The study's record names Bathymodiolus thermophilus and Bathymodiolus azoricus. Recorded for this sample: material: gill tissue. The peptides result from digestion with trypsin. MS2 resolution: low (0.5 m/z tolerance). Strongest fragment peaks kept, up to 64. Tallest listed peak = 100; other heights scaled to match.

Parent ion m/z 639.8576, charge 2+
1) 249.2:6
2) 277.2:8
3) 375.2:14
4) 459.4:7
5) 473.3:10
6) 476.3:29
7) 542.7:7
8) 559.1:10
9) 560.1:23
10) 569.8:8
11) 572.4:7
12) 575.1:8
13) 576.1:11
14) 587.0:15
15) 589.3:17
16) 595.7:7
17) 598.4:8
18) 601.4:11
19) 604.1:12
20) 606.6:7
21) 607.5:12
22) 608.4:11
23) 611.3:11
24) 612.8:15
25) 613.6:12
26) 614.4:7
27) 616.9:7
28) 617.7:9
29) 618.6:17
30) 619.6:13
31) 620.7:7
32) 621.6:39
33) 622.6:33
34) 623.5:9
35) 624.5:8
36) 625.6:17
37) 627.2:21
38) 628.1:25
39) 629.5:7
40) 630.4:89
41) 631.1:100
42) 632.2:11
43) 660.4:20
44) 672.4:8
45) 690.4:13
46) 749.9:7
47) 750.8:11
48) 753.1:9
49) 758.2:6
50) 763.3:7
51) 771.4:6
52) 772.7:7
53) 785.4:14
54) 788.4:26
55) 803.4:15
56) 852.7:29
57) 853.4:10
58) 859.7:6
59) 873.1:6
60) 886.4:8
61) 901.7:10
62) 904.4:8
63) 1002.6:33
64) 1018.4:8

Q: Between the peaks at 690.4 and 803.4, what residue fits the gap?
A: Between the peaks lies a gap of 113.0, matching leucine or isoleucine (L/I), for which the residue mass is 113.1.

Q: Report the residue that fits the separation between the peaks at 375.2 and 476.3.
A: The gap comes to 101.1. The residue that fits is threonine (T), residue mass 101.0.

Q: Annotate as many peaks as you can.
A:
a_2: 249.2
b_2: 277.2
y_3: 375.2
y_4-NH3: 459.4
b_4-H2O: 473.3
y_4: 476.3
y_5-NH3: 572.4
y_5: 589.3
b_5-H2O: 601.4
parent-H2O(2+): 631.1
y_6: 660.4
b_6-H2O: 672.4
b_6: 690.4
y_7-NH3: 771.4
b_7-H2O: 785.4
y_7: 788.4
b_7: 803.4
b_8: 904.4
y_9: 1002.6

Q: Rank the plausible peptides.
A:
  YLTIQALTNNK (99%)

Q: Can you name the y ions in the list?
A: y3, y4, y5, y6, y7 and y9.

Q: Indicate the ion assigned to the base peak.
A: The ion parent-H2O(2+) accounts for m/z 631.1: the whole peptide after loss of water.